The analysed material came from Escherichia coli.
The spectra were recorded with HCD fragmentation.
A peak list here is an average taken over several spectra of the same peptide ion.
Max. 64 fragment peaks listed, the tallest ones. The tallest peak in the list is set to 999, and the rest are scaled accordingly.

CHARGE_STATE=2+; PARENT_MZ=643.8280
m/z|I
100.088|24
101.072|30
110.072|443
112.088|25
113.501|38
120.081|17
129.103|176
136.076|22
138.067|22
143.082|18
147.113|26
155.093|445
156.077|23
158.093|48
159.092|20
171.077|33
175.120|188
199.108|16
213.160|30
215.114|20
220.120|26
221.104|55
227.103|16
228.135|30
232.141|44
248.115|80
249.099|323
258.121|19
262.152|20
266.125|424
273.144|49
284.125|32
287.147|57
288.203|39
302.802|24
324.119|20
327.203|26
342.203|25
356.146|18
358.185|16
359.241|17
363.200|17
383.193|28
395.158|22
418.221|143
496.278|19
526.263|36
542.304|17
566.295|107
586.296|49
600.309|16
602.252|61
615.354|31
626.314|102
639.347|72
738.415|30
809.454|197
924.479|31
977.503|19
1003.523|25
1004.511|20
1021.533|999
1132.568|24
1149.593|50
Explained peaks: 175.120 [y1]; 262.152 [y2]; 363.200 [y3]; 526.263 [y4]; 639.347 [y5]; 738.415 [y6]; 809.454 [y7]; 1021.533 [y9]; 1149.593 [y10]; 266.125 [b2]; 158.093 [y1-17]; 1003.523 [y9-18]; 1004.511 [y9-17]; 1132.568 [y10-17]; 566.295 [y10-18(2+)]; 248.115 [b2-18]; 249.099 [b2-17]; 213.160 [VL internal]; 284.125 [PDA internal]; 383.193 [PDAV internal]; 496.278 [PDAVL internal]; 101.072 [Q immonium]; 110.072 [H immonium]; 112.088 [R-17 immonium]; 136.076 [Y immonium]
Rank 1: HQPDAVLYTSR [99%]
Modified residues: none; Molecular formula: C56H87N17O18; Intensity explained: 64%; Cleavages seen: 9 of 10; Residues the ladder does not order: P3-D4